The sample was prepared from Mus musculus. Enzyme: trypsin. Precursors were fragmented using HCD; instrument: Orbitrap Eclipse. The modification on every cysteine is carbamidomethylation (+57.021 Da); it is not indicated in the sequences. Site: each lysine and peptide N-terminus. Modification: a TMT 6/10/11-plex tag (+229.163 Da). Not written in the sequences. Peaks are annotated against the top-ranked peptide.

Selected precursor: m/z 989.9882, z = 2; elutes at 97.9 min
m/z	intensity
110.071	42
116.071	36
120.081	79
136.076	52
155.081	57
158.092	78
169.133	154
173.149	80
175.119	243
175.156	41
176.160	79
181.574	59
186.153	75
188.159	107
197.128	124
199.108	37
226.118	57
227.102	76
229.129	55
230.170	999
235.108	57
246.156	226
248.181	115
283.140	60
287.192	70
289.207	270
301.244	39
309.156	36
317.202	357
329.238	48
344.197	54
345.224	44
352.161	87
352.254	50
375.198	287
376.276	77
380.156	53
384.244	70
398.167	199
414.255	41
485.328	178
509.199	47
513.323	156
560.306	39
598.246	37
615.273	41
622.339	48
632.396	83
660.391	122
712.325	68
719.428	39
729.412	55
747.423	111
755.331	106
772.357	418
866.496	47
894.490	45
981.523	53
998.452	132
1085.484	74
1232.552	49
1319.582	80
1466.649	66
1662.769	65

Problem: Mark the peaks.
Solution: 175.12 y1 +R | 246.16 y2 +A | 375.20 y3 +E | 772.36 y8 | 998.45 y10 +PE | 1085.48 y11 +S | 1232.55 y12 +F | 1319.58 y13 +S | 1466.65 y14 +F | 1662.77 y16 +PV | 317.20 b1 +S | 414.26 b2 +P | 513.32 b3 +V | 660.39 b4 +F | 747.42 b5 +S | 894.49 b6 +F | 981.52 b7 +S | 158.09 y1-NH3 | 229.13 y2-NH3 | 755.33 y8-NH3 | 729.41 b5-H2O | 289.21 a1 | 485.33 a3 | 632.40 a4 | 719.43 a5 | 866.50 a6 | 155.08 PG internal | 169.13 PV-CO internal | 197.13 PV internal | 199.11 PE-CO internal | 226.12 PGA internal | 227.10 PE internal | 235.11 FS internal | 283.14 PGAG internal | 344.20 PVF internal | 398.17 PGAGD internal | 120.08 F immonium | 230.17 cleaved tag

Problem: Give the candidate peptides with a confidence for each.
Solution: SPVFSFSPEPGAGDEAR [high]